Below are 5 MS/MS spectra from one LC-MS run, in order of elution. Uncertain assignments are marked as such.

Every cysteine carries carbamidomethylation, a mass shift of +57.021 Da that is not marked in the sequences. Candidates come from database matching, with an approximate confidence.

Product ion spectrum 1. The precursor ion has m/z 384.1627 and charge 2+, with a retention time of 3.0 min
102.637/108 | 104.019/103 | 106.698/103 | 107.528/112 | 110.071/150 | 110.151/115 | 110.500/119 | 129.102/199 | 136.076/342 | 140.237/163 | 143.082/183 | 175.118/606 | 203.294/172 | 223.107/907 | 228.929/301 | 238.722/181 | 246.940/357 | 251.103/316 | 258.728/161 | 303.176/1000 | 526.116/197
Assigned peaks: no ion series assigned
Peptide: not identified

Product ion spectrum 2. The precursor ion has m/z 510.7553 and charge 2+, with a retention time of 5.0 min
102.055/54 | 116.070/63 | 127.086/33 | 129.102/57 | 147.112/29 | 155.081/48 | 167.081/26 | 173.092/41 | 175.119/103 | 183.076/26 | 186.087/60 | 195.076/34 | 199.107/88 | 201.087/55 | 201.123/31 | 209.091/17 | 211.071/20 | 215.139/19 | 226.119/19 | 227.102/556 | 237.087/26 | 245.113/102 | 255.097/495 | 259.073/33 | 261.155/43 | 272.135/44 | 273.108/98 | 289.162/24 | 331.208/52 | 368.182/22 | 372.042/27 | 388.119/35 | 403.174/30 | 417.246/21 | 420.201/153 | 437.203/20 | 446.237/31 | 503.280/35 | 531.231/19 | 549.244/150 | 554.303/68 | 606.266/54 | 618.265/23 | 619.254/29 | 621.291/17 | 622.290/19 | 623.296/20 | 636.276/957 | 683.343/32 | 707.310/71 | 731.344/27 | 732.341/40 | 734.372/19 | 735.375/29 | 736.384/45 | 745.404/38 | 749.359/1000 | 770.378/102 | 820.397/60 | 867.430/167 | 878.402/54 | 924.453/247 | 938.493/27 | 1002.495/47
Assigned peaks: no ion series assigned
Peptide: unassigned

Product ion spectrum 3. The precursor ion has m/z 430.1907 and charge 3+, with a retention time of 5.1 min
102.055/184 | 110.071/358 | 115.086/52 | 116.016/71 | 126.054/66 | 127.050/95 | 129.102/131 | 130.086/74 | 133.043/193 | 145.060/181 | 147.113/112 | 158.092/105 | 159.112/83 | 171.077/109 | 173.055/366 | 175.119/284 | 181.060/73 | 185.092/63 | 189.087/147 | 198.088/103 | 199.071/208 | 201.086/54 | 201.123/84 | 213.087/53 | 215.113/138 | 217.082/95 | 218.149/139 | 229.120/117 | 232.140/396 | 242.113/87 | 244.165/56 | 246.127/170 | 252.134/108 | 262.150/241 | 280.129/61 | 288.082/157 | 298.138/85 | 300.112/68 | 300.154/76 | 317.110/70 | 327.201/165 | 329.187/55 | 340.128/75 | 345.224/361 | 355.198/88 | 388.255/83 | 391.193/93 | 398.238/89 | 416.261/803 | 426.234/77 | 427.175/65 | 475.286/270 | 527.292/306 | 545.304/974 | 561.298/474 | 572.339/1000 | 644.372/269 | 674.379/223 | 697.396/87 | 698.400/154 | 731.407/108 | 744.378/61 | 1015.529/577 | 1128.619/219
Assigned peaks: E immonium 102.055 | H immonium 110.071 | a(1) 133.043 | y(1)-NH3 158.092 | y(1) 175.119 | y(2) 262.150 | y(6)-NH3++ 329.187 | y(3) 391.193 | y(5) 561.298 | y(6) 674.379
Peptide: CDSDHLGLESR, probability 0.80

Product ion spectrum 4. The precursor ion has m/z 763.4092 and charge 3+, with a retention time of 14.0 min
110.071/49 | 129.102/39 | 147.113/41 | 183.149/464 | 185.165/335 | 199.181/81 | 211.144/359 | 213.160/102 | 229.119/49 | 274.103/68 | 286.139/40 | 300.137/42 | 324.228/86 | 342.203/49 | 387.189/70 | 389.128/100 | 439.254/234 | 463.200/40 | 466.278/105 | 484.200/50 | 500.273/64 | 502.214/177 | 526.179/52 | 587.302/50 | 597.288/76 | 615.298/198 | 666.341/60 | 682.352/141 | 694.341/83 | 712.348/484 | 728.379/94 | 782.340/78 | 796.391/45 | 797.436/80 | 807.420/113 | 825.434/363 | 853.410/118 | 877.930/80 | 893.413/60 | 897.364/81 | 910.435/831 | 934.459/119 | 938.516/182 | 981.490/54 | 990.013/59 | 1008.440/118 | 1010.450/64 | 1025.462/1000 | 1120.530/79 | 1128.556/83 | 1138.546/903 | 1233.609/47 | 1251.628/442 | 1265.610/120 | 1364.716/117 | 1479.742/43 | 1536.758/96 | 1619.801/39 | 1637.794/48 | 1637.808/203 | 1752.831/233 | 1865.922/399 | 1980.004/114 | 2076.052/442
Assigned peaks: no ion series assigned
Peptide: unknown

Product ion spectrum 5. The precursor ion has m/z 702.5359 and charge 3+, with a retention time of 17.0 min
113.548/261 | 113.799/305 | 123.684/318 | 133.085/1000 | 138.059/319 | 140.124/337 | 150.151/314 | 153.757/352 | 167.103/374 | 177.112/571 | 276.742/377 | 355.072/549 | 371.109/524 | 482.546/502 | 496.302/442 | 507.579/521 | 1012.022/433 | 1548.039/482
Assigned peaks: no ion series assigned
Peptide: unknown

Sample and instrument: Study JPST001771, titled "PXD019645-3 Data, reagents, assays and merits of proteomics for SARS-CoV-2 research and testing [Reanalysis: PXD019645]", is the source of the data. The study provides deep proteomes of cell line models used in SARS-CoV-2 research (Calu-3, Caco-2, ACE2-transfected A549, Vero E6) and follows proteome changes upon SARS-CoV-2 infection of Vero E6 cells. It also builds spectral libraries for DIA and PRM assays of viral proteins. Sample details: material: cells. Proteins were cut into peptides with trypsin. The peptides were measured on Orbitrap Fusion Lumos.